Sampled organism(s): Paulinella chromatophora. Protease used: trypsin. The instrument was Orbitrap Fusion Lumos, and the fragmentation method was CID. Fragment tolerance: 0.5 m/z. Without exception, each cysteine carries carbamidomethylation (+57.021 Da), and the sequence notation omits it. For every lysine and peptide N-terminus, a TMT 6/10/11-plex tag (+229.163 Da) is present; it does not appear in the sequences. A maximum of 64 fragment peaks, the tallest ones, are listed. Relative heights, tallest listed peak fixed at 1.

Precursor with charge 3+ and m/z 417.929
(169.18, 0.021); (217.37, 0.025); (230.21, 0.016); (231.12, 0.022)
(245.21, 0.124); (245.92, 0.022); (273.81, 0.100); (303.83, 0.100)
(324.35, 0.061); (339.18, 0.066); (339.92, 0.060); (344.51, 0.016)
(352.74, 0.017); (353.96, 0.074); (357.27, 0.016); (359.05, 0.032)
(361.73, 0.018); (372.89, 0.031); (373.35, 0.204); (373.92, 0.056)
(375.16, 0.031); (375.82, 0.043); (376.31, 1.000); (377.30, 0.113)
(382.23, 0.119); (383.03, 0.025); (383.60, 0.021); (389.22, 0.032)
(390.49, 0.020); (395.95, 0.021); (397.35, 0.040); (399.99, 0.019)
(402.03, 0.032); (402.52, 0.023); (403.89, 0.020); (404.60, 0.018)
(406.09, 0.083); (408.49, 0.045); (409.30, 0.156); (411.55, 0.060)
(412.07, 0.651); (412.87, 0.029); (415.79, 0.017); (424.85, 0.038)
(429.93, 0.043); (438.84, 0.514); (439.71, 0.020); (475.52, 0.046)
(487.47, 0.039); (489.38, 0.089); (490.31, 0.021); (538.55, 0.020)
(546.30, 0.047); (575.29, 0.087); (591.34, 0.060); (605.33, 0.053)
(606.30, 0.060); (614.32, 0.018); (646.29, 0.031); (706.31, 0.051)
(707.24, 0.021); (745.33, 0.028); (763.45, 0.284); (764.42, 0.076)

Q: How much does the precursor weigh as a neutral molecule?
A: 1250.765 Da; that is (m/z − 1.00728) times 3.

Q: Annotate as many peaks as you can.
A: {"376.31": "y1 +K", "489.38": "y2 +I", "245.21": "y2 2+", "546.30": "y3 +G", "273.81": "y3 2+", "324.35": "y4 2+ +T", "605.33": "b3 +VFE", "763.45": "b5 +TG", "382.23": "b5 2+", "438.84": "b6 2+ +I", "373.35": "b5-H2O 2+", "412.07": "p-H2O 3+", "377.30": "y1 M+1", "490.31": "y2 M+1", "764.42": "b5 M+1"}

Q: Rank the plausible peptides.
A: VFETGIK
Confidence in the match: 95%

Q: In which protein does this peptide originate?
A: ATP synthase subunit beta (atpB, B1X3Z5), residues 140 to 146 (not unique: other genes encoding it, 1).

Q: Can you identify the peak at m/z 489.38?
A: m/z 489.38 is labelled y2, which refers to the last 2 residues (IK), charge 1+.

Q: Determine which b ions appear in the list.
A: b3, b5 and b6.